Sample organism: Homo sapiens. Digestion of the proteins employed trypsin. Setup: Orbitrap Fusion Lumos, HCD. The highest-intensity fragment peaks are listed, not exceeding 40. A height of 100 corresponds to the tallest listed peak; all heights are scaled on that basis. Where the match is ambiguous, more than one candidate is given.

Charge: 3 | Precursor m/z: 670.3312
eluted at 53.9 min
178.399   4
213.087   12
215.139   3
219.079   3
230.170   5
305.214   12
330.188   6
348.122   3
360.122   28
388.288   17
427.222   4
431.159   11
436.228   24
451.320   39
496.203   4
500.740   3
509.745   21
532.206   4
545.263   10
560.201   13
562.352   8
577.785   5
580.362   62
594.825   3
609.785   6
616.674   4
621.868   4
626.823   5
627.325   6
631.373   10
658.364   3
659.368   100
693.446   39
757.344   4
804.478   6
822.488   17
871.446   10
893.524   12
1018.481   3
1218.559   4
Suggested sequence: [+42.0106]-S[+79.9663]DK[+304.2071]PDM[+15.9949]AEIEK[+304.2071] (confident, 99%)
Molecular formula: C70[13C]14H140N15[15N]4O32PS; Error: -0.2 ppm; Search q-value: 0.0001; Protein match: Thymosin beta-4 (TMSB4X, P62328); Protein's organism: Homo sapiens; Order not fixed by the main ion series: S1-K3, P4-M6
Labelled peaks:
178.399   4 <unknown>
213.087   12 <int PD>
215.139   3 <unknown>
219.079   3 <int M[+15.9949]A>
230.170   5 <unknown>
305.214   12 <tag ion>
330.188   6 <b3-H3PO4++>
348.122   3 <int M[+15.9949]AE>
360.122   28 <int PDM[+15.9949]>
388.288   17 <unknown>
427.222   4 <unknown>
431.159   11 <int PDM[+15.9949]A>
436.228   24 <b5-H3PO4++>
451.320   39 <y1>
496.203   4 <unknown>
500.740   3 <unknown>
509.745   21 <b6-H3PO4++>
532.206   4 <unknown>
545.263   10 <b7-H3PO4++>
560.201   13 <int PDM[+15.9949]AE>
562.352   8 <y2-H2O>
577.785   5 <unknown>
580.362   62 <y2>
594.825   3 <y8-CH4SO++>
609.785   6 <b8-H3PO4++>
616.674   4 <unknown>
621.868   4 <unknown>
626.823   5 <y8++>
627.325   6 <y8++ iso1>
631.373   10 <unknown>
658.364   3 <unknown>
659.368   100 <b3-H3PO4>
693.446   39 <y3>
757.344   4 <b3>
804.478   6 <y4-H2O>
822.488   17 <y4>
871.446   10 <b5-H3PO4>
893.524   12 <y5>
1018.481   3 <b6-H3PO4>
1218.559   4 <b8-H3PO4>